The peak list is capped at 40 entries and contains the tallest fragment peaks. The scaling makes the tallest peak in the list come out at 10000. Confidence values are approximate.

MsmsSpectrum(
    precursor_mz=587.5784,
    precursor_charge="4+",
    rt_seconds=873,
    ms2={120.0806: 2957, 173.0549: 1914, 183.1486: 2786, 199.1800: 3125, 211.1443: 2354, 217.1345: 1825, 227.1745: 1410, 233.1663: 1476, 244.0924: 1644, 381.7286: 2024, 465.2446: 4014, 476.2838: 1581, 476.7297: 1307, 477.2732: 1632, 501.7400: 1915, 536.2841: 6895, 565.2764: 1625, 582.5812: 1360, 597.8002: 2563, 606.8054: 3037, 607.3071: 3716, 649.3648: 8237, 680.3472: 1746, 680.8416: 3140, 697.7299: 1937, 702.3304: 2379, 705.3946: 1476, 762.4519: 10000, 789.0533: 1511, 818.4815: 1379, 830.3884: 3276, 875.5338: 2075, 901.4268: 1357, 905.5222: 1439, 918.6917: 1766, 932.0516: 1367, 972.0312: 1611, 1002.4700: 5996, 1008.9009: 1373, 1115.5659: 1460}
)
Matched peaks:
| m/z | ion |
|---|---|
| 565.2764 | y4 |
| 702.3304 | y5 +H |
| 830.3884 | y6 +Q |
| 901.4268 | y7 +A |
| 1002.4700 | y8 +T |
| 501.7400 | y8++ |
| 1115.5659 | y9 +L |
| 606.8054 | y10++ +P |
| 680.3472 | y11++ +F |
| 465.2446 | b1 +(+304.21)-C(+57.02) |
| 536.2841 | b2 +A |
| 649.3648 | b3 +L |
| 762.4519 | b4 +L |
| 875.5338 | b5 +L |
| 597.8002 | y10-H2O++ |
| 183.1486 | internal PL-CO |
| 199.1800 | internal LL-CO |
| 211.1443 | internal PL |
| 227.1745 | internal LL |
| 244.0924 | internal EN |
| 120.0806 | imm(F) |
| 607.3071 | y10++ M+1 |
Top candidate: (+304.21)-C(+57.02)ALLLLFPLTAQHENFR (99%)
Chemical formula: C102[13C]7H172N26[15N]2O27S
Matched intensity: 71%
Backbone bonds with an ion: 13 of 16
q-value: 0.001
Protein match: Ubiquitin carboxyl-terminal hydrolase isozyme L1 (UCHL1, P09936)
Location: 47-63
Measured neutral mass: 2346.284 Da

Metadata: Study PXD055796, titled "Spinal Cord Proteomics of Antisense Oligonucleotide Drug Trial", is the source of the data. Species: Homo sapiens. The sample: run type: fraction series; material: spinal cord tissue; extract: high-pH reversed-phase peptide fraction; fraction: 56. The sample was digested using trypsin. Measured on Orbitrap Astral (HCD).